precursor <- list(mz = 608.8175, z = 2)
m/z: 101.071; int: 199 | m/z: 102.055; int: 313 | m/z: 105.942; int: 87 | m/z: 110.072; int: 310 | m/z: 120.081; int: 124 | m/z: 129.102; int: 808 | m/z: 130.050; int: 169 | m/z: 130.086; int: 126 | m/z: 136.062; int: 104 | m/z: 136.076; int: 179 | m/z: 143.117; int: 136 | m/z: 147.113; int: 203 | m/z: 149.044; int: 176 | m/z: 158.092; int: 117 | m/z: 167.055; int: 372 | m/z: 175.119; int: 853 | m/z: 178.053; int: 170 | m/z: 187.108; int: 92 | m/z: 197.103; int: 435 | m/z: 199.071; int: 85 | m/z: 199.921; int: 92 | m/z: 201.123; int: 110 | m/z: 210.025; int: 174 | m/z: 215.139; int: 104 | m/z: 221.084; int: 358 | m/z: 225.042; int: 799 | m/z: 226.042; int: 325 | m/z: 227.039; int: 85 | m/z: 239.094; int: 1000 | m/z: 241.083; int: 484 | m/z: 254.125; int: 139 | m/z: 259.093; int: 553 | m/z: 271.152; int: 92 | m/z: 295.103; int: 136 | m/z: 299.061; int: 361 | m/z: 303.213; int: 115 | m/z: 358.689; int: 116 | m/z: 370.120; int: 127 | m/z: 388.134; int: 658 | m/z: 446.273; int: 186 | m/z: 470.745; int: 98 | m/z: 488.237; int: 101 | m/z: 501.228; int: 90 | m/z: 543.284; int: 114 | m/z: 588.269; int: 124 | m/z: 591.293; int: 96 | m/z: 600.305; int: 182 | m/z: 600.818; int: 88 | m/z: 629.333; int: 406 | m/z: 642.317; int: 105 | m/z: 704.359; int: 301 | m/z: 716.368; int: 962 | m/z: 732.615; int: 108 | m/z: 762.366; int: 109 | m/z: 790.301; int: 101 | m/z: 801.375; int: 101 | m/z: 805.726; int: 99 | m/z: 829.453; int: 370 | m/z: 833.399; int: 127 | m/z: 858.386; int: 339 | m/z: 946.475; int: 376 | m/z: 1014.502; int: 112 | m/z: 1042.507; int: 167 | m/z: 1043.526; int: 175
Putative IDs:
  (cam)-GRLEEESIAR: weak, 60%
Precursor neutral mass: 1215.620 Da
Ion assignments:
m/z 102.055: imm. E
m/z 158.092: y1-NH3
m/z 175.119: y1
m/z 254.125: b2-NH3
m/z 271.152: b2
m/z 446.273: y4
m/z 543.284: y9-NH3++
m/z 600.305: prec-NH3++
m/z 642.317: b5
m/z 704.359: y6
m/z 833.399: y7
m/z 858.386: b7
m/z 946.475: y8
m/z 1042.507: b9

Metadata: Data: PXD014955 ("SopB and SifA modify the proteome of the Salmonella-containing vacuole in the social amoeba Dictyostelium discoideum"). The study's record names Dictyostelium discoideum and Salmonella enterica subsp. enterica serovar Typhimurium str. 14028S. Sample conditions: fraction: gel slice 2. Protein cleavage by trypsin. Mass spectrometer: Q Exactive. Fragmentation method: HCD.